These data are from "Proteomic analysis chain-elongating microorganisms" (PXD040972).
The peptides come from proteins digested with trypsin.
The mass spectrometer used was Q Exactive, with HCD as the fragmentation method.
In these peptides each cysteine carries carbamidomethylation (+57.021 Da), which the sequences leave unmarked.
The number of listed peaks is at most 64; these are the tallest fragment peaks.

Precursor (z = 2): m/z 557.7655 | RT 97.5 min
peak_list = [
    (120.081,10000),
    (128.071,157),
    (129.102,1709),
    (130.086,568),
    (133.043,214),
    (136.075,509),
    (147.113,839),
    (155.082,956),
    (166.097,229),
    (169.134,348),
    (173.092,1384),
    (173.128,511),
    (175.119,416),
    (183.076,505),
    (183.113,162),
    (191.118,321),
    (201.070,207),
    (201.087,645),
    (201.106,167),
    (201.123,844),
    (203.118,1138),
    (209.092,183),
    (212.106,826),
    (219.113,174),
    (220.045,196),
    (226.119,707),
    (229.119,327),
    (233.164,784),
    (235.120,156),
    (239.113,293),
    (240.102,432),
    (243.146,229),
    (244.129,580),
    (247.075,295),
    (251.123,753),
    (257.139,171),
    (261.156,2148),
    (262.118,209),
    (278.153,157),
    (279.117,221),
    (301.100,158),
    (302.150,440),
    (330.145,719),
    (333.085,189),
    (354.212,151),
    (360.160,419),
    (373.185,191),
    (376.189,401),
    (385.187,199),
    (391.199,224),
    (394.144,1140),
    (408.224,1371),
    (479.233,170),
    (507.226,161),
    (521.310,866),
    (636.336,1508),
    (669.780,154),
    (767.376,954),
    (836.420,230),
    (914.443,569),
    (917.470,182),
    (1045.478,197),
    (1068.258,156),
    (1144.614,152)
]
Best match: EAFMDIFNK, 0.99
Formula: C51H75N11O15S; Backbone bonds with an ion: 7 of 8; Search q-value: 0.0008; Order taken from the database: E1-A2
Interpreted peaks: y1 at 147.113, y2 at 261.156, y3 at 408.224, y4 at 521.310, y5 at 636.336, y6 at 767.376, y7 at 914.443, b2 at 201.087, y1-18 at 129.102, y1-17 at 130.086, y2-18 at 243.146, y2-17 at 244.129, y3-17 at 391.199, b2-18 at 183.076, b3-18 at 330.145, a2 at 173.092, AF-28 internal at 191.118, DI-28 internal at 201.123, AF internal at 219.113, DI internal at 229.119, MD internal at 247.075, FM-28 internal at 251.123, FN internal at 262.118, FM internal at 279.117, MDI internal at 360.160, DIF internal at 376.189, FMD internal at 394.144, FMDI internal at 507.226, imm F at 120.081